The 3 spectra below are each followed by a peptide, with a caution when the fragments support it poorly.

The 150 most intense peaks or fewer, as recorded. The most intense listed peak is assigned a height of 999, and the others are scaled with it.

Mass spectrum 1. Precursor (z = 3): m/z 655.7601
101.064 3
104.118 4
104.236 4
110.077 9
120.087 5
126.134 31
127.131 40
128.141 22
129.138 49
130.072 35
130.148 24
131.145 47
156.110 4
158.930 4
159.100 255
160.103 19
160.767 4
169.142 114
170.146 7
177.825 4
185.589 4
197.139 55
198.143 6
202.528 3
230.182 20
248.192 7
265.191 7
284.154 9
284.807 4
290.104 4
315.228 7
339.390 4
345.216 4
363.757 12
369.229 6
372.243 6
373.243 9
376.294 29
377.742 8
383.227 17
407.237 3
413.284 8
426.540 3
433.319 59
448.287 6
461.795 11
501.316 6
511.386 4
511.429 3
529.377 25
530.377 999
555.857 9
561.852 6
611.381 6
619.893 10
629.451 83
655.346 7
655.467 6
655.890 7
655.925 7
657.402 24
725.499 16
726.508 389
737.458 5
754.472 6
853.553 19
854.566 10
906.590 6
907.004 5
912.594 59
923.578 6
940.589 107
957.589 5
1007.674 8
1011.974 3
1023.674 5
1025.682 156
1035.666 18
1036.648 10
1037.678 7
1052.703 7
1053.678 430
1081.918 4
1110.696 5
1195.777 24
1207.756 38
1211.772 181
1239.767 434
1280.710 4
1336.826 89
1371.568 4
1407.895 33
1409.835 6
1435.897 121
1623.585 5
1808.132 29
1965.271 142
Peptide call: no peptide assigned

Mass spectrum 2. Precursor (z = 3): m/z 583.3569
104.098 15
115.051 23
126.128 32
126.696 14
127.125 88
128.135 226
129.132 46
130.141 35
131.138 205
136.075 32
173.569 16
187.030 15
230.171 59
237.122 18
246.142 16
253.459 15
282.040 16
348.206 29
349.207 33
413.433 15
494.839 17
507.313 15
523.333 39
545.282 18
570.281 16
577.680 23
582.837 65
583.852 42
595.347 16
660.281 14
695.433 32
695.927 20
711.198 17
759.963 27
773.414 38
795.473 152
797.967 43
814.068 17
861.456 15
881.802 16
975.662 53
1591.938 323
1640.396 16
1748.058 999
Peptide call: (tmt)-EWLDK(tmt)IEK(tmt)
How sure: about even
Annotated peaks:
- reporter ion, 126.13
- reporter ion, 127.13
- reporter ion, 128.14
- reporter ion, 129.13
- reporter ion, 130.14
- reporter ion, 131.14
- cleaved tag, 230.17
- b2, 545.28
- precursor-NH3^3+, 577.68
- y7^2+, 695.43
- b4, 773.41
- y4, 975.66
- precursor, 1748.06

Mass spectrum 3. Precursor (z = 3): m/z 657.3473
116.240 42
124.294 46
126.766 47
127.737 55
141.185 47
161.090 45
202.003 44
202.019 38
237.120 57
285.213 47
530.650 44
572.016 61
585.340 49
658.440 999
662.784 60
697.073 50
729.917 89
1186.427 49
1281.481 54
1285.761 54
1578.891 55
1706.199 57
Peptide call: no peptide assigned

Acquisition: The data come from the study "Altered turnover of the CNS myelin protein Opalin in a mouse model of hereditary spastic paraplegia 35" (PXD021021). The sample material stems from Mus musculus. The study asks how loss of fatty acid 2-hydroxylase (FA2H), the cause of spastic paraplegia 35, changes the protein make-up of central nervous system myelin. Brain myelin from wild-type and FA2H knockout mice aged 6, 13 and 17 months was compared by TMT-labelled quantitative proteomics. The digesting enzyme was trypsin. The data come from LTQ Orbitrap Velos. Fragment peaks have been charge-reduced to 1+ wherever their charge could be determined.